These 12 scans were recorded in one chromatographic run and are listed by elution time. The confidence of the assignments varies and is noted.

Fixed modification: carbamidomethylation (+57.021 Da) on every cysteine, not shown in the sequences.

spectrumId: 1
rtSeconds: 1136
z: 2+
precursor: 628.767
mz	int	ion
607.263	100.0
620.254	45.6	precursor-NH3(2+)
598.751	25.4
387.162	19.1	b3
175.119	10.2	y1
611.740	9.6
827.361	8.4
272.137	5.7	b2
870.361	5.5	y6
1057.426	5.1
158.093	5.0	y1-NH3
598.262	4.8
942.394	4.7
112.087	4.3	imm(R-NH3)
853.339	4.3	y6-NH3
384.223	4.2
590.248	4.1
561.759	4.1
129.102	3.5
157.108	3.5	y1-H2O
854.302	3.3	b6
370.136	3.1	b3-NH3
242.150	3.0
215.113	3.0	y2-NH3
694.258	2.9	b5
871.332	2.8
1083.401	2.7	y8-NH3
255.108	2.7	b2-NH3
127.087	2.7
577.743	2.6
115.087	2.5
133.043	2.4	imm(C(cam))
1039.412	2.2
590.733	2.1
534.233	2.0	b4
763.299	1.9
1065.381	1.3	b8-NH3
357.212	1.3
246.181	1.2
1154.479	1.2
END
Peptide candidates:
1) RDDFCCK[+43.0058]GR - 90%
Monoisotopic mass: 1255.5186 Da; Protein: Thaumatin-like protein (DPMN_098697, A0A9D4LCL7); Location: 180-188

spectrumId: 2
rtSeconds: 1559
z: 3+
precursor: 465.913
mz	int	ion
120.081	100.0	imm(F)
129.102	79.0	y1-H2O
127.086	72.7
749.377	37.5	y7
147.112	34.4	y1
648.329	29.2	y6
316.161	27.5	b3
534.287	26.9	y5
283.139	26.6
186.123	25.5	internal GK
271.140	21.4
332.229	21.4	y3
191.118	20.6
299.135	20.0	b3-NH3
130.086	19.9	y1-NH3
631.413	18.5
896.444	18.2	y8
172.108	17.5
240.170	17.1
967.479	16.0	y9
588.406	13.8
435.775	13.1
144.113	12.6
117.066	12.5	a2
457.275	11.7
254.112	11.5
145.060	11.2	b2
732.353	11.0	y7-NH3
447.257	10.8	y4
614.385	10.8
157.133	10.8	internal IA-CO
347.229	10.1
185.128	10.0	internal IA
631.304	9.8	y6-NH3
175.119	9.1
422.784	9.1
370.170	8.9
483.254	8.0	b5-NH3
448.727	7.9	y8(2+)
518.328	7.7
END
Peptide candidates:
1) SGK[+43.0058]IAFTNSDGKK - 85%
Monoisotopic mass: 1394.7154 Da

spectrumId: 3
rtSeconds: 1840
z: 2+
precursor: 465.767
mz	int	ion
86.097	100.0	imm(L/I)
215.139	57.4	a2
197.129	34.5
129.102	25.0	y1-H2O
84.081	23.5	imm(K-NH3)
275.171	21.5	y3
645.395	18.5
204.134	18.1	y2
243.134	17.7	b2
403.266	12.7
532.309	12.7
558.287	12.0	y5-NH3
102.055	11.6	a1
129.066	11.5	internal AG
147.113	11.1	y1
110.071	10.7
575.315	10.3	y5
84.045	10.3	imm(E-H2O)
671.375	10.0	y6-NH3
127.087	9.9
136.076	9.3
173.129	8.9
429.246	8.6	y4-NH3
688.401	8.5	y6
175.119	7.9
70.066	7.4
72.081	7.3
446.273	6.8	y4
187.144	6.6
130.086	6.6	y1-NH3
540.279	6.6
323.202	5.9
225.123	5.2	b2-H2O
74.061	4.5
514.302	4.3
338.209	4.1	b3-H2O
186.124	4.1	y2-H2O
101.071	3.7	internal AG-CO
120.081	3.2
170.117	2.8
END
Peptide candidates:
1) EILEK[+43.0058]AGK - 85%
Monoisotopic mass: 929.5182 Da

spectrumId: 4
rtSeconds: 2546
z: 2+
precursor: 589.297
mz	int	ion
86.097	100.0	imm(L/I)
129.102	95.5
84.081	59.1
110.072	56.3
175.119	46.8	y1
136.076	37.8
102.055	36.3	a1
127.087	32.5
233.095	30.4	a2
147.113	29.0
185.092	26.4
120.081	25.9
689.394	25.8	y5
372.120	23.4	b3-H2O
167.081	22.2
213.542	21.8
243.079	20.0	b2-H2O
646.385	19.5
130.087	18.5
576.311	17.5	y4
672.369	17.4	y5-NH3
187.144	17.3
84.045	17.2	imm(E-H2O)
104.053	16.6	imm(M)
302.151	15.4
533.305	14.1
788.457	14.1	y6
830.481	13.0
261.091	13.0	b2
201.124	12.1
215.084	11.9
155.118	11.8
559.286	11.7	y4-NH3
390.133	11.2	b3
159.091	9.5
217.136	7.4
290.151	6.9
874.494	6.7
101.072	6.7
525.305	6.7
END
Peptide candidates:
1) EMEVLTK[+43.0058]ER - 90%
Monoisotopic mass: 1176.5809 Da; Protein: dihydropyrimidinase (DPMN_006551, A0A9D4MVN4); Location: 141-149

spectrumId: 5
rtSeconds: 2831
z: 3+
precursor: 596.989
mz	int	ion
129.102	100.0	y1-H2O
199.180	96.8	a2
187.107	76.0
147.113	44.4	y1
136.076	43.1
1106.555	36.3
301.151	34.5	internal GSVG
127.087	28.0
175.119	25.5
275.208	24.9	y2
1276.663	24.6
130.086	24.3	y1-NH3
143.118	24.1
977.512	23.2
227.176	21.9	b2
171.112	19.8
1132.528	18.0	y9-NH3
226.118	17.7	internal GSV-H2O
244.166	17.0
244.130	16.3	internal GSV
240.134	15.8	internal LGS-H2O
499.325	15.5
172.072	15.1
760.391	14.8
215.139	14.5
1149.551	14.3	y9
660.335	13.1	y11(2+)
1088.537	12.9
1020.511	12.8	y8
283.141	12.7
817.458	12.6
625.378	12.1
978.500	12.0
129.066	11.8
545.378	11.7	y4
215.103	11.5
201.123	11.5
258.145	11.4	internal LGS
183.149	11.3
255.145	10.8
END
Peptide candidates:
1) ILGSVGIECEADK[+43.0058]VKK - 35%

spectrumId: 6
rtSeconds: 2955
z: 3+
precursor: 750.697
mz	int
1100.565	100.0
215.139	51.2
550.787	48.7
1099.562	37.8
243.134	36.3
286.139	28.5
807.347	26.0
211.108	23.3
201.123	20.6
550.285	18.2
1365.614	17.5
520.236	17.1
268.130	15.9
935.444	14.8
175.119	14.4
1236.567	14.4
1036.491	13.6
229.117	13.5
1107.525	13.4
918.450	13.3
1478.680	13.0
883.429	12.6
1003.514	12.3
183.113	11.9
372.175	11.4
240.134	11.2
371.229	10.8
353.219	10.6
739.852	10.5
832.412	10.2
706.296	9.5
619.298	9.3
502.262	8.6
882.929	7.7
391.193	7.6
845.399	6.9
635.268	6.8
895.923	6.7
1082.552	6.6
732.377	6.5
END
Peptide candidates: none found

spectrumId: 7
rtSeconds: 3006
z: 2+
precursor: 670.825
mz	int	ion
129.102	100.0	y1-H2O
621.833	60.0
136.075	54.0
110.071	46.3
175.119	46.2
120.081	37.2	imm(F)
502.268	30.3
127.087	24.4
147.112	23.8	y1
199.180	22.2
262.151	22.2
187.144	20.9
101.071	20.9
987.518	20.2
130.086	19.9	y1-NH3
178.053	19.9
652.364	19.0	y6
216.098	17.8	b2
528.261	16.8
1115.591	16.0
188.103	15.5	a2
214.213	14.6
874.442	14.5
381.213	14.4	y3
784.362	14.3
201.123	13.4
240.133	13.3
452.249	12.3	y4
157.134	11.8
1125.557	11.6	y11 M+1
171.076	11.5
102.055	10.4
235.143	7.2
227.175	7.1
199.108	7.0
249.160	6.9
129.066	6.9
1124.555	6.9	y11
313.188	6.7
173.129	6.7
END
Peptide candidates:
1) NTGDNSVSLASFK via the M+1 peak - 70%
2) NTGDN[+0.9840]SVSLASFK - 10%
The extra dalton could be deamidation or an isotope peak.

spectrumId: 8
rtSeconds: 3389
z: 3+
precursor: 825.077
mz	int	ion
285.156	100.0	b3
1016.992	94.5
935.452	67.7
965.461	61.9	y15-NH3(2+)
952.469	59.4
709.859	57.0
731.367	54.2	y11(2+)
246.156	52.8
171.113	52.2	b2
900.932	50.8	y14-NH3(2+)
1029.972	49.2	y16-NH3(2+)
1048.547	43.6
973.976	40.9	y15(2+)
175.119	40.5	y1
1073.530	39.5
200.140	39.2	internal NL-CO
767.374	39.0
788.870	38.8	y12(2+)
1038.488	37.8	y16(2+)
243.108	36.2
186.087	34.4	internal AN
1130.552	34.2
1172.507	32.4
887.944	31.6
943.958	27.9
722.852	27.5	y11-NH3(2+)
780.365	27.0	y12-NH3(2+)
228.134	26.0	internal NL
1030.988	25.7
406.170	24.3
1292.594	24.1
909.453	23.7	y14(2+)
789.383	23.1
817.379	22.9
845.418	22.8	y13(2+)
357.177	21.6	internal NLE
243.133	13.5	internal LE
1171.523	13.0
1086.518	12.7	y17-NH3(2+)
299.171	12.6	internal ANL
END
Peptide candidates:
1) VANLEEQLDLETK[+43.0058]ERNNMQR - 30%

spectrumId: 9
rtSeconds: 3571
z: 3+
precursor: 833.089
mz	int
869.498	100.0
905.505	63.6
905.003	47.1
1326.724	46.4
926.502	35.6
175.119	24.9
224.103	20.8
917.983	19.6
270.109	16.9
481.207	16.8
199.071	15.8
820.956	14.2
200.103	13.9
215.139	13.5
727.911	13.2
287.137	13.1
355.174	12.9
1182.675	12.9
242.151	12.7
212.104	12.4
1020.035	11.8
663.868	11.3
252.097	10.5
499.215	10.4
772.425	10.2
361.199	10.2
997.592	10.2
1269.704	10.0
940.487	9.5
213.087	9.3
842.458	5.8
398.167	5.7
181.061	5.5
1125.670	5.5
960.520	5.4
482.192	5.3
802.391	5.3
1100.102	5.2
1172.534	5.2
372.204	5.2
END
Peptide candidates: none found

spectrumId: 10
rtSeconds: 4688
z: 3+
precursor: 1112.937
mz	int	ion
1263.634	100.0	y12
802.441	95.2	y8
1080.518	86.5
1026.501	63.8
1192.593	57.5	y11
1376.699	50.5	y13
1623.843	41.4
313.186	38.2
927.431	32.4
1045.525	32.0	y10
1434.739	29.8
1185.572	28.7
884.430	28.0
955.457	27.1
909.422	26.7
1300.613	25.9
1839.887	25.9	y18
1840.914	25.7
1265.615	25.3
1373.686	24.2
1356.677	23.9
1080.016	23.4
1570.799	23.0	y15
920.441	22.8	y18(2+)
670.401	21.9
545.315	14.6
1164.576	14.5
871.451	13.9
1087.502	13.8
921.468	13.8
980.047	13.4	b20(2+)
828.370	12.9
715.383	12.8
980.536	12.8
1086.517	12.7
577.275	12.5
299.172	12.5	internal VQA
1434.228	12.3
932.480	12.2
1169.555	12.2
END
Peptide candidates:
1) KIVQAGGIQLFLGGIGPDGHIAFNEPGSSLVSR via the M+2 peak - 55%
2) KIVQAGGIQ[+0.9840]LFLGGIGPDGHIAFNEPGSSLVSR via the M+1 peak - 5%
The extra dalton could be deamidation or an isotope peak.

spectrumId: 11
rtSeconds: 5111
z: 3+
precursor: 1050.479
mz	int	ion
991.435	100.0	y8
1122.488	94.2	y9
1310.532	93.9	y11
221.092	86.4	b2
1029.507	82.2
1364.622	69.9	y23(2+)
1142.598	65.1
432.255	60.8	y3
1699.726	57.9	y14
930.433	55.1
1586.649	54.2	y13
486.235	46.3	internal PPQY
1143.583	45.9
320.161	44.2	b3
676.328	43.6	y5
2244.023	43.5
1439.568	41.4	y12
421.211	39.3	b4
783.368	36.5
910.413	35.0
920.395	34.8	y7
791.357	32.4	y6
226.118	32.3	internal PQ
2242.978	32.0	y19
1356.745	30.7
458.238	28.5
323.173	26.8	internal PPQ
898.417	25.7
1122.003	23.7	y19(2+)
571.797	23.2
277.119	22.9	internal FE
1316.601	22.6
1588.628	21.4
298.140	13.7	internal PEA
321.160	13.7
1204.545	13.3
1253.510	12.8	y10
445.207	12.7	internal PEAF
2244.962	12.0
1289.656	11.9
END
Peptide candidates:
1) GYVTPPQYPEAFVLFEGMMAEDEDKER via the M+1 peak - 85%
2) GYVTPPQ[+0.9840]YPEAFVLFEGMMAEDEDKER - 10%
The extra dalton could be deamidation or an isotope peak.
Monoisotopic mass: 3147.4205 Da

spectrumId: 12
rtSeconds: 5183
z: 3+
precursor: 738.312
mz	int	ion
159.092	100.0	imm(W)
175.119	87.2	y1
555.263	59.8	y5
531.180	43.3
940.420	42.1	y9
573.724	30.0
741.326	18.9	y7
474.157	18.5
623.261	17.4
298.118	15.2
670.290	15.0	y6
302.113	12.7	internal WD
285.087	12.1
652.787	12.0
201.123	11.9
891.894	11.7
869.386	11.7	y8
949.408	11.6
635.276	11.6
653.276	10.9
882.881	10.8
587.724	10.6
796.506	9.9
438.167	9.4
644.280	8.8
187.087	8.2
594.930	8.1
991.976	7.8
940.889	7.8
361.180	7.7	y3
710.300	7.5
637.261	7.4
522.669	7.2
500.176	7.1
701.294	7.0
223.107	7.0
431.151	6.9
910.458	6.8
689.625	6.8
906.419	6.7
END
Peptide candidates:
1) S[+79.9663]WDSYLDNLVAQADGHADR - 60%
2) SWDS[+79.9663]YLDNLVAQADGHADR - 15%
3) SWDSY[+79.9663]LDNLVAQADGHADR - 10%
Localization is not certain.
Protein: Profilin (DPMN_048050, A0A9D4I3M4); Location: 2-20

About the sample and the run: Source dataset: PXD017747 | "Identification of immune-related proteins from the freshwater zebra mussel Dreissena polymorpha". The analysed material came from Dreissena polymorpha. The digestion used trypsin. These spectra were measured on Q Exactive HF.